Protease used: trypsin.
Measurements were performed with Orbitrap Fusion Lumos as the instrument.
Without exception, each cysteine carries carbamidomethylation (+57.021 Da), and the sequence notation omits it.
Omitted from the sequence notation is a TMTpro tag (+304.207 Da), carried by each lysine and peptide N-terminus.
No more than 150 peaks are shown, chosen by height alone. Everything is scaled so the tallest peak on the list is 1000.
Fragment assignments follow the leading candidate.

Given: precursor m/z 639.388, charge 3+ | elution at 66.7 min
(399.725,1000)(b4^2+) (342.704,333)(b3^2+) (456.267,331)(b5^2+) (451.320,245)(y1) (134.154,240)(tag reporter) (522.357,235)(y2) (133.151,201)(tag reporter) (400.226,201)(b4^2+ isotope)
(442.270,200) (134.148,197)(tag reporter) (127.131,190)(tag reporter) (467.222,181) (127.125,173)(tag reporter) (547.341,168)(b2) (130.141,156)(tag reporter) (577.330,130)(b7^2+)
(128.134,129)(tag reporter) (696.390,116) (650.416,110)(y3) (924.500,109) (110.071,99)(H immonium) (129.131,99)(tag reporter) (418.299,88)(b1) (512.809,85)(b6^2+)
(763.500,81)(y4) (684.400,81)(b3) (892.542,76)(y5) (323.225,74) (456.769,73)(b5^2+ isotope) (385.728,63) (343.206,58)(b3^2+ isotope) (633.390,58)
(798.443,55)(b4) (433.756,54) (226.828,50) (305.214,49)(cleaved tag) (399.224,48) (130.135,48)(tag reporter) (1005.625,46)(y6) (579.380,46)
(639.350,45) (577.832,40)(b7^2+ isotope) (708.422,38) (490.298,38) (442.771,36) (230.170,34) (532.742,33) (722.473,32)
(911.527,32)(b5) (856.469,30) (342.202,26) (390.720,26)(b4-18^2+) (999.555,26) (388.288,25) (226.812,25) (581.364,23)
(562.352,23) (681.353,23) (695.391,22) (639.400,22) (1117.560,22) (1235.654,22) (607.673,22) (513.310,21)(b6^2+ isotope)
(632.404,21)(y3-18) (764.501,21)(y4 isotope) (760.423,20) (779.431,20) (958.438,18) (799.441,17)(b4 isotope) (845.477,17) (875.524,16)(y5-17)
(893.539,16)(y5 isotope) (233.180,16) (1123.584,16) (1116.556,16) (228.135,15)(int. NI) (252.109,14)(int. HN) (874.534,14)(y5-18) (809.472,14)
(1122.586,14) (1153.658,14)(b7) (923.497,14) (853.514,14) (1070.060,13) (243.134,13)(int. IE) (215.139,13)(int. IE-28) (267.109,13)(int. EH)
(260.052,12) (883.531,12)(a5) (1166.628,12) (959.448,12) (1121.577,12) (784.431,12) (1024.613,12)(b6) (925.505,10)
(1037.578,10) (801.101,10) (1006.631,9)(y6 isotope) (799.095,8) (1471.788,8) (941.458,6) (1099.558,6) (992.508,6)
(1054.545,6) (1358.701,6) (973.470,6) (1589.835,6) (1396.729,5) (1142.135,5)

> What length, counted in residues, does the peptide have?
A total of 11 residues.

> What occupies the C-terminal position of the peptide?
K = lysine.

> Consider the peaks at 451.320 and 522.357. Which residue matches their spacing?
The gap equals 71.037 and corresponds to alanine (A), which has a residue mass of 71.037.

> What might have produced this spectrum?
LEHNIIELQAK (confidence 0.99)

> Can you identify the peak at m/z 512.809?
Ion b6^2+ is the peak at m/z 512.809: the first 6 residues (LEHNII), charge 2+.